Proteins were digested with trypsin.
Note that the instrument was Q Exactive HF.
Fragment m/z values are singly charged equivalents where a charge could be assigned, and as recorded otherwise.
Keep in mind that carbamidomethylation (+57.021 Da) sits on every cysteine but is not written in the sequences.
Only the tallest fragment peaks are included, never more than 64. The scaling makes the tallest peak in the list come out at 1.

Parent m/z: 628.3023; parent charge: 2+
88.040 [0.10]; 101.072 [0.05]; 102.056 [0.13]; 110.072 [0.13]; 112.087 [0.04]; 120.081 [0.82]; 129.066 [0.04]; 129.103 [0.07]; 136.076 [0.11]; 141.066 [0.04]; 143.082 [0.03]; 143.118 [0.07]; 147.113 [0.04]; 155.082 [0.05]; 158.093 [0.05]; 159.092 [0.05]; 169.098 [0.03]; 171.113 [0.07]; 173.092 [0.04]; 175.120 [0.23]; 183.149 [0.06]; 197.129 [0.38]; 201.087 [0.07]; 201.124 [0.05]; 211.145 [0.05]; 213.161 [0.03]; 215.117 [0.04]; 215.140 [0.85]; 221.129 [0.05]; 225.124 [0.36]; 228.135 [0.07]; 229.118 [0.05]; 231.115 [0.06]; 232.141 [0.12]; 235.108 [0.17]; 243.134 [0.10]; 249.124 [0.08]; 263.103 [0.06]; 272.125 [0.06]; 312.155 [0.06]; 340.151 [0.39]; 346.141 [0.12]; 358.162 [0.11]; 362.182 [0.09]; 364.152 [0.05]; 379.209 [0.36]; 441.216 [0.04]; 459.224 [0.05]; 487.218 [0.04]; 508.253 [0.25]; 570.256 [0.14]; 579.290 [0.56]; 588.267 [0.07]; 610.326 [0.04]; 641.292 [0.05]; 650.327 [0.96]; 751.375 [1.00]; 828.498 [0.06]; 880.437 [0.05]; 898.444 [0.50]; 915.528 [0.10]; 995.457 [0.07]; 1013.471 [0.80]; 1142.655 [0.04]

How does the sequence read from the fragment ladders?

A neutral mass of 1254.590 Da follows from the precursor at m/z 628.3023 with charge 2+.

y series from the C-terminal end, starting value H2O + H+ (19.018):
y1 175.120: +156.102 = R
y2 232.141: +57.021 = G
y3 379.209: +147.068 = F
y4 508.253: +129.044 = E
y5 579.290: +71.037 = A
y6 650.327: +71.037 = A
y7 751.375: +101.048 = T
y8 898.444: +147.069 = F
y9 1013.471: +115.027 = D
What is left from the last y ion to MH+: 242.13 = a gap (could be E + L/I, or K + N, in either order)

From a start of one proton (1.007), the b ions read from the N-terminal end:
b2 243.134: +242.127 = a gap (could be E + L/I, or K + N, in either order)
b3 358.162: +115.028 = D

These steps get as far as [242.127]DFTAAEFGR, leaving the gaps open.

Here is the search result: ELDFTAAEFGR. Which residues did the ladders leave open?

- EL: calculated 242.127, observed 242.127
Its calculated mass is 1254.588 Da, and the precursor gives 1254.590.

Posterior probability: 0.99
Assigned peaks:
88.040: imm. D
102.056: a1
112.087: imm. R-NH3
120.081: imm. F
143.082: internal AA
155.082: internal TA-H2O
158.093: y1-NH3
173.092: internal TA
175.120: y1
201.087: internal AE
201.124: internal LD-CO
215.117: y2-NH3
215.140: a2
221.129: internal FT-CO
225.124: b2-H2O
229.118: internal LD
231.115: internal FT-H2O
232.141: y2
235.108: internal DF-CO
243.134: b2
249.124: internal FT
263.103: internal DF
272.125: internal AAE
340.151: b3-H2O
346.141: internal DFT-H2O
358.162: b3
362.182: y3-NH3
364.152: internal DFT
379.209: y3
441.216: y8-NH3++
487.218: b4-H2O
508.253: y4
579.290: y5
588.267: b5-H2O
650.327: y6
751.375: y7
880.437: y8-H2O
898.444: y8
995.457: y9-H2O
1013.471: y9